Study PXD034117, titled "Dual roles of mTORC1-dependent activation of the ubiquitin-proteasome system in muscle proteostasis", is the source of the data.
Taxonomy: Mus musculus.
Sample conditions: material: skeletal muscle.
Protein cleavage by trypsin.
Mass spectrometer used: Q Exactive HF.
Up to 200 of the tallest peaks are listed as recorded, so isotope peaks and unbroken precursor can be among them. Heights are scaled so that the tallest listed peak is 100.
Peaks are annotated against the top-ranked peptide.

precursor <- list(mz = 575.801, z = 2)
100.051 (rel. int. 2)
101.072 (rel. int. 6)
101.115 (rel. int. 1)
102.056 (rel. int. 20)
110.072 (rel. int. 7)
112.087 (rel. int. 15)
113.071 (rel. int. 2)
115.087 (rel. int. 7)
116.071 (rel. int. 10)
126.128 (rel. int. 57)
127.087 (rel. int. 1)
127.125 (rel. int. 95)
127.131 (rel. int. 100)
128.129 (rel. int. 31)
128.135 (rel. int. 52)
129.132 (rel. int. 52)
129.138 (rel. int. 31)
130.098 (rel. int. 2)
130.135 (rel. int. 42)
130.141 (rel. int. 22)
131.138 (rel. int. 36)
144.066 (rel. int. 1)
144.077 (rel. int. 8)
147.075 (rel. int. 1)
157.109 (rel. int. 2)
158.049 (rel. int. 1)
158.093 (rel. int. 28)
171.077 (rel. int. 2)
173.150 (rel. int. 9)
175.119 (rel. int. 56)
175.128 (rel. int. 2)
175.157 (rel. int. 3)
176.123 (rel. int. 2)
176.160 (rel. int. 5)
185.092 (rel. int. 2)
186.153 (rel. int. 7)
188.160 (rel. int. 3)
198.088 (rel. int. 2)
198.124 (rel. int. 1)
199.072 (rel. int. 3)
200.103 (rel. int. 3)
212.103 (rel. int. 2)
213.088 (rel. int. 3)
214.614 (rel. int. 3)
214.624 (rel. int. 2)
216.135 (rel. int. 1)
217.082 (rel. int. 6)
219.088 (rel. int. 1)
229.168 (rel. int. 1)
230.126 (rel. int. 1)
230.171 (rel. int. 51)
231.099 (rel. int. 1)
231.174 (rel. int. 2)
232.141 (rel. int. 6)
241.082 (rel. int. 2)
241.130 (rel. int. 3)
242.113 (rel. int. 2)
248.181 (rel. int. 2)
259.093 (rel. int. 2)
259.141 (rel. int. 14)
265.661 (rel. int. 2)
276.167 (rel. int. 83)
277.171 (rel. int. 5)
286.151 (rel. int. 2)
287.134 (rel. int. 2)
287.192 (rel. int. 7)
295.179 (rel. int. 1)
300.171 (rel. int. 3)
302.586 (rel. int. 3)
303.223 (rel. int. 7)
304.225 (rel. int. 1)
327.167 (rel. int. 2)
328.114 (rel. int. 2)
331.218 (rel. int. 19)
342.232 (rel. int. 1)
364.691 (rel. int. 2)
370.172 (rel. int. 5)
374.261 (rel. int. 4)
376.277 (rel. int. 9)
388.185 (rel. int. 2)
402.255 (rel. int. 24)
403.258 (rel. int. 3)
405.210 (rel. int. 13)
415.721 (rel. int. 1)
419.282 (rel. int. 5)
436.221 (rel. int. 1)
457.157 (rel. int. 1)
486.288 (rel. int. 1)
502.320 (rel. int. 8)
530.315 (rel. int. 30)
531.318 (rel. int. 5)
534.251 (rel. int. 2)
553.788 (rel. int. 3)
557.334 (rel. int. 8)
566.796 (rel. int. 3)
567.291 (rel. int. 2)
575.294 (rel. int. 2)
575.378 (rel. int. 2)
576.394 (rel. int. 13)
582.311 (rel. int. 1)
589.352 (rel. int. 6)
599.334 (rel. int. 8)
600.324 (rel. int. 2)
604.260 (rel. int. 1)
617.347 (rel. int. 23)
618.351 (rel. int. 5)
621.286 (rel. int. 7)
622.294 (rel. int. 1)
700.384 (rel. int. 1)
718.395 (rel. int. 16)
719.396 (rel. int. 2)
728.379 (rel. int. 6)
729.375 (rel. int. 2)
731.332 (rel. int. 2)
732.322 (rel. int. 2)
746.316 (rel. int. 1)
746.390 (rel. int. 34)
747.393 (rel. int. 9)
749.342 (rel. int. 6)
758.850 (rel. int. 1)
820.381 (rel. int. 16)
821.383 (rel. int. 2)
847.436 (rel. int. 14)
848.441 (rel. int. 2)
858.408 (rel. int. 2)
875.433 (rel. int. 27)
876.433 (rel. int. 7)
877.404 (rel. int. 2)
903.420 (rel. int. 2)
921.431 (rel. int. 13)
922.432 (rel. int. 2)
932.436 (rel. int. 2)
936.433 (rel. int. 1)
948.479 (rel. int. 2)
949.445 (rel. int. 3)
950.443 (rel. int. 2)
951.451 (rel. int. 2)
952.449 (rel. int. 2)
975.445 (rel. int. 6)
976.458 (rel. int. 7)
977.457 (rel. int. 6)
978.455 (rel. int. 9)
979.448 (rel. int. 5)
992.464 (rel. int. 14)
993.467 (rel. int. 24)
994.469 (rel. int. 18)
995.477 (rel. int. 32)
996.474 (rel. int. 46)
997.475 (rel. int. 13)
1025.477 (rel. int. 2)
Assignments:
imm Q: 101.072
imm E: 102.056
imm R-NH3: 112.087
tag reporter: 126.128
tag reporter: 127.125
tag reporter: 127.131
tag reporter: 128.129
tag reporter: 128.135
tag reporter: 129.132
tag reporter: 129.138
tag reporter: 130.135
tag reporter: 130.141
tag reporter: 131.138
y(1)-H2O: 157.109
y(1)-NH3: 158.093
y(1): 175.119
y(1) 13C: 176.123
int. SE-H2O: 199.072
int. AQ: 200.103
int. ET-H2O: 213.088
int. SE: 217.082
tag ion: 230.171
int. ET: 231.099
tag ion 13C: 231.174
int. EE-H2O: 241.082
int. EE: 259.093
y(2)-NH3: 259.141
y(2): 276.167
y(2) 13C: 277.171
int. AQS: 287.134
a(1): 303.223
a(1) 13C: 304.225
b(1): 331.218
a(2): 374.261
y(3)-NH3: 388.185
b(2): 402.255
b(2) 13C: 403.258
y(3): 405.210
a(3): 502.320
b(3): 530.315
b(3) 13C: 531.318
y(4): 534.251
prec-H2O++: 566.796
a(4): 589.352
b(4)-H2O: 599.334
b(4)-NH3: 600.324
y(5)-NH3: 604.260
b(4): 617.347
b(4) 13C: 618.351
y(5): 621.286
y(5) 13C: 622.294
a(5): 718.395
a(5) 13C: 719.396
b(5)-H2O: 728.379
y(6)-H2O: 731.332
y(6)-NH3: 732.322
b(5): 746.390
b(5) 13C: 747.393
y(6): 749.342
y(7): 820.381
y(7) 13C: 821.383
a(6): 847.436
a(6) 13C: 848.441
b(6)-NH3: 858.408
b(6): 875.433
b(6) 13C: 876.433
Best hit: (tmt)-TAQSEETR (confidence 99%)
Calculated mass: 1149.5829 Da; Intensity explained: 74%; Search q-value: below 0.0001; From protein: Calcium/calmodulin-dependent protein kinase type II subunit alpha (Camk2a, P11798); Location: 446-453; Neutral mass: 1149.587 Da; Residues the ladder does not order: none